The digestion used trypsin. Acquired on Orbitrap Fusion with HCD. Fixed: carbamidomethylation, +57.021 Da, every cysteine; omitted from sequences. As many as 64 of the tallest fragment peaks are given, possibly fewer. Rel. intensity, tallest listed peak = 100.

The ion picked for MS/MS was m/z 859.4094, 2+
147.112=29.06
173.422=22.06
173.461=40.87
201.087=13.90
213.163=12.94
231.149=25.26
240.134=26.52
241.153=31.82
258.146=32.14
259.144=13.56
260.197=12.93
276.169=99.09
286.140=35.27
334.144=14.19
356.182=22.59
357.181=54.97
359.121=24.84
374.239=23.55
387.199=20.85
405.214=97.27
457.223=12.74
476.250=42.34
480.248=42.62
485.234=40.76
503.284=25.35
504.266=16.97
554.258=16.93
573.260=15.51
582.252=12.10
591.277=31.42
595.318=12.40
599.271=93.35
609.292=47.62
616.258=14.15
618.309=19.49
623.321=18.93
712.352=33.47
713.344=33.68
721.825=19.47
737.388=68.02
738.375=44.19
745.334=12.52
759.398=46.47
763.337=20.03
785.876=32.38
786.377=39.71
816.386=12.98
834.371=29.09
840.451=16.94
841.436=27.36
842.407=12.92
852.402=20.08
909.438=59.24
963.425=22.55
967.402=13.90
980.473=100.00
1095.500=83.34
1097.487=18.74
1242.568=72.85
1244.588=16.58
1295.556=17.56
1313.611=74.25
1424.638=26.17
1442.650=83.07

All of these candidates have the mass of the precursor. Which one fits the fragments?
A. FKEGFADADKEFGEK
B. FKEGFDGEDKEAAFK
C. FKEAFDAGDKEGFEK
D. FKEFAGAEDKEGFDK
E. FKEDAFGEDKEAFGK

C, i.e. FKEAFDAGDKEGFEK. The number of matched b and y ions is 11 for A, 9 for B, 17 for C, 9 for D and 9 for E.

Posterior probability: 0.99
Assignments: y9 = 980.473, b2 = 276.169, b3 = 405.214, y10 = 1095.500, b13 = 1442.650, y12 = 1313.611, y11 = 1242.568, y6 = 737.388, y8 = 909.438, y5 = 609.292, y4 = 480.248, b4 = 476.250, y14++ M+1 = 786.377, y14++ = 785.876, y2-H2O = 258.146, y5-H2O = 591.277, y1 = 147.112, b13-H2O = 1424.638, int. DAGD = 359.121, b9-H2O = 963.425, b3-H2O = 387.199, y7 = 852.402, b13++ = 721.825, b5 = 623.321, int. EA = 201.087, b2-NH3 = 259.144